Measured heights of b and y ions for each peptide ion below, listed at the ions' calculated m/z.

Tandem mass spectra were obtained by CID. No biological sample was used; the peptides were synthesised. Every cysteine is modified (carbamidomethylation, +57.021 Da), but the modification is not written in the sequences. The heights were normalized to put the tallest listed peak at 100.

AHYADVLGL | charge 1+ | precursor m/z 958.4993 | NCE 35
```
302.207; 1 "y3"
372.167; 6 "b3"
401.276; 1 "y4"
443.204; 3 "b4"
516.303; 1 "y5"
558.231; 12 "b5"
587.340; 1 "y6"
657.299; 58 "b6"
750.403; 6 "y7"
770.383; 100 "b7"
827.405; 41 "b8"
887.462; 1 "y8"
```

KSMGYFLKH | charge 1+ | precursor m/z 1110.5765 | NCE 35
```
347.175; 1 "b3"
397.256; 4 "y3"
404.196; 1 "b4"
544.324; 63 "y4"
567.260; 100 "b5"
707.388; 27 "y5"
714.328; 5 "b6"
764.409; 3 "y6"
827.412; 1 "b7"
955.507; 9 "b8"
982.482; 1 "y8"
```

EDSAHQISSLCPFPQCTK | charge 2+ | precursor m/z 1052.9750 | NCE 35
```
408.191; 10 "y3"
478.209; 1 "b9^2+"
534.751; 1 "b10^2+"
536.250; 3 "y4"
540.205; 13 "b5"
619.289; 1 "y10^2+"
633.302; 84 "y5"
662.805; 1 "y11^2+"
663.293; 1 "b12^2+"
668.263; 33 "b6"
719.347; 3 "y12^2+"
780.371; 6 "y6"
781.348; 45 "b7"
783.376; 3 "y13^2+"
785.354; 1 "b14^2+"
849.383; 5 "b15^2+"
851.906; 28 "y14^2+"
868.380; 15 "b8"
877.424; 95 "y7"
887.424; 10 "y15^2+"
930.940; 56 "y16^2+"
955.412; 7 "b9"
979.922; 5 "b17^2+"
988.454; 26 "y17^2+"
1037.454; 63 "y8"
1068.496; 17 "b10"
1150.538; 20 "y9"
1228.526; 55 "b11"
1237.570; 33 "y10"
1324.602; 100 "y11"
1325.579; 48 "b12"
1437.687; 42 "y12"
1472.647; 55 "b13"
1565.745; 22 "y13"
1569.700; 1 "b14"
1697.759; 9 "b15"
1702.804; 2 "y14"
1958.837; 1 "b17"
```

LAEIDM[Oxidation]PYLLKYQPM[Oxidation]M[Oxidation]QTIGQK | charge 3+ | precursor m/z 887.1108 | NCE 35
```
275.171; 1 "y2"
314.171; 6 "b3"
332.193; 2 "y3"
337.695; 1 "y6^2+"
411.213; 1 "y7^2+"
427.255; 3 "b4"
445.277; 1 "y4"
484.731; 1 "y8^2+"
533.257; 18 "y9^2+"
542.282; 4 "b5"
546.325; 2 "y5"
597.286; 2 "y10^2+"
652.352; 1 "b11^2+"
674.383; 1 "y6"
678.818; 3 "y11^2+"
689.317; 12 "b6"
733.884; 3 "b12^2+"
742.865; 11 "y12^2+"
786.370; 1 "b7"
797.913; 16 "b13^2+"
799.407; 15 "y13^2+"
821.419; 3 "y7"
855.950; 11 "y14^2+"
919.957; 1 "b15^2+"
937.481; 5 "y15^2+"
949.434; 2 "b8"
968.454; 2 "y8"
986.008; 100 "y16^2+"
993.475; 1 "b16^2+"
1057.504; 1 "b17^2+"
1059.525; 35 "y17^2+"
1062.518; 6 "b9"
1065.507; 32 "y9"
1108.028; 3 "b18^2+"
1117.039; 66 "y18^2+"
1164.570; 4 "b19^2+"
1173.581; 33 "y19^2+"
1175.602; 6 "b10"
1193.081; 1 "b20^2+"
1193.565; 3 "y10"
1238.102; 15 "y20^2+"
1257.110; 1 "b21^2+"
1273.621; 1 "y21^2+"
1303.697; 2 "b11"
1356.629; 3 "y11"
1466.760; 2 "b12"
1484.724; 1 "y12"
1594.819; 4 "b13"
1597.808; 1 "y13"
1691.871; 1 "b14"
1838.907; 1 "b15"
```

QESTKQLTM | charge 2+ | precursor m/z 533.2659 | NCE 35
```
150.058; 4 "y1"
251.106; 100 "y2"
258.108; 26 "b2"
345.140; 4 "b3"
361.199; 2 "y6^2+"
364.190; 10 "y3"
404.715; 20 "y7^2+"
408.217; 3 "b7^2+"
446.188; 8 "b4"
458.740; 68 "b8^2+"
469.237; 16 "y8^2+"
492.249; 50 "y4"
574.283; 4 "b5"
620.344; 37 "y5"
702.342; 4 "b6"
721.391; 19 "y6"
808.423; 64 "y7"
815.426; 33 "b7"
916.473; 21 "b8"
937.466; 14 "y8"
```

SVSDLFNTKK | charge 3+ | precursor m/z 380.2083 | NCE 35
```
138.108; 1 "y2^2+"
147.113; 1 "y1"
187.108; 10 "b2"
245.653; 1 "y4^2+"
274.140; 1 "b3"
275.208; 1 "y2"
319.187; 1 "y5^2+"
375.729; 1 "y6^2+"
376.255; 1 "y3"
389.167; 1 "b4"
433.243; 1 "y7^2+"
476.759; 100 "y8^2+"
490.298; 2 "y4"
496.756; 1 "b9^2+"
502.251; 1 "b5"
526.293; 2 "y9^2+"
637.367; 1 "y5"
649.319; 1 "b6"
750.451; 1 "y6"
763.362; 1 "b7"
864.410; 1 "b8"
865.478; 1 "y7"
```

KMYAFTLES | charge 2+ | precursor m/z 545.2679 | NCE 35
```
235.092; 17 "y2"
260.143; 4 "b2"
348.177; 6 "y3"
371.683; 1 "b6^2+"
423.206; 12 "b3"
428.225; 7 "b7^2+"
449.224; 56 "y4"
492.747; 100 "b8^2+"
494.243; 22 "b4"
596.293; 16 "y5"
641.312; 85 "b5"
667.330; 8 "y6"
742.359; 20 "b6"
830.393; 5 "y7"
855.443; 51 "b7"
961.434; 1 "y8"
984.486; 36 "b8"
```

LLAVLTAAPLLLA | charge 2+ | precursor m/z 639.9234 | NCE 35
```
203.139; 13 "y2"
227.175; 5 "b2"
298.213; 6 "b3"
316.223; 3 "y3"
397.281; 28 "b4"
429.307; 2 "y4"
510.365; 54 "b5"
526.360; 60 "y5"
597.397; 58 "y6"
611.413; 31 "b6"
668.434; 11 "y7"
682.450; 28 "b7"
753.487; 36 "b8"
769.482; 30 "y8"
850.540; 8 "b9"
882.566; 9 "y9"
963.624; 18 "b10"
981.634; 8 "y10"
1052.671; 3 "y11"
1076.708; 100 "b11"
1165.755; 2 "y12"
1189.792; 1 "b12"
```

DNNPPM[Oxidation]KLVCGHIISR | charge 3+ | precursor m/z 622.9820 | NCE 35
```
175.119; 1 "y1"
188.121; 1 "y3^2+"
230.077; 10 "b2"
262.151; 3 "y2"
313.193; 4 "y5^2+"
344.120; 4 "b3"
375.235; 10 "y3"
407.182; 4 "b7^2+"
421.719; 10 "y7^2+"
441.173; 4 "b4"
463.724; 5 "b8^2+"
471.253; 14 "y8^2+"
488.319; 14 "y4"
513.258; 8 "b9^2+"
527.795; 7 "y9^2+"
538.226; 6 "b5"
591.842; 31 "y10^2+"
593.273; 12 "b10^2+"
625.378; 7 "y5"
665.360; 5 "y11^2+"
682.399; 24 "y6"
685.261; 6 "b6"
690.313; 10 "b12^2+"
713.887; 18 "y12^2+"
746.855; 8 "b13^2+"
762.413; 100 "y13^2+"
803.397; 8 "b14^2+"
813.356; 5 "b7"
819.434; 43 "y14^2+"
842.430; 16 "y7"
876.456; 2 "y15^2+"
926.440; 3 "b8"
941.499; 5 "y8"
1025.508; 2 "b9"
1054.583; 1 "y9"
1182.678; 1 "y10"
1185.539; 1 "b10"
1242.561; 1 "b11"
1329.713; 1 "y11"
```